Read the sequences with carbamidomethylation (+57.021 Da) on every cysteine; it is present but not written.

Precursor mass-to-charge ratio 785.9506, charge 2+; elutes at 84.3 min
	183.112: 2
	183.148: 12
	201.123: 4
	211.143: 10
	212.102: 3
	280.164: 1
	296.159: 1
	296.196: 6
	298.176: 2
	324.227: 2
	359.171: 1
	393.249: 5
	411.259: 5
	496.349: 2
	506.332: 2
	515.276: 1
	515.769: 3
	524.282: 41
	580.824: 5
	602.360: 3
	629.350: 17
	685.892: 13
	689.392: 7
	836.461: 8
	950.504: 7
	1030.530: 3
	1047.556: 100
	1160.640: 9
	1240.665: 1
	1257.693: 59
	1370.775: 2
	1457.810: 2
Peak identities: 183.11: b_2-H2O; 183.15: int. LP-CO; 201.12: b_2; 211.14: int. LP; 212.10: int. PN; 280.16: int. SLP-H2O; 296.20: b_3-H2O; 298.18: int. SLP; 324.23: int. LPL; 359.17: int. PNF; 393.25: b_4-H2O; 411.26: b_4; 506.33: b_5-H2O; 515.28: y_9-H2O^2; 515.77: y_9-NH3^2; 524.28: y_9^2; 580.82: y_10^2; 602.36: y_5; 629.35: y_11^2; 685.89: y_12^2; 689.39: y_6; 836.46: y_7; 950.50: y_8; 1030.53: y_9-NH3; 1047.56: y_9; 1160.64: y_10; 1240.67: y_11-NH3; 1257.69: y_11; 1370.78: y_12; 1457.81: y_13
Suggested sequence: ISLPLPNFSSLNLR [99%]
Elemental formula: C72H119N19O20; Bond coverage: 9 of 13; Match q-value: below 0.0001; Protein match: Vimentin (VIM, P08670); Position in protein: 411-424; Taxon: Homo sapiens; Measured neutral mass: 1569.887 Da; Residues the ladder does not order: S10-R14

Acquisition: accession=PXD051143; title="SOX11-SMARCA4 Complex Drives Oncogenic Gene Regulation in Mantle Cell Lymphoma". Sample from Homo sapiens. The sample: strain: JVM2; material: nuclear protein extract; genotype: BioID2 only (control); treatment: doxycycline 0.1 ug/mL and biotin 50 uM; time: 24 h; extract: streptavidin pull-down of biotinylated proteins. Digestion of the proteins employed trypsin. Tandem mass spectra were obtained on Orbitrap Fusion Lumos by means of HCD fragmentation.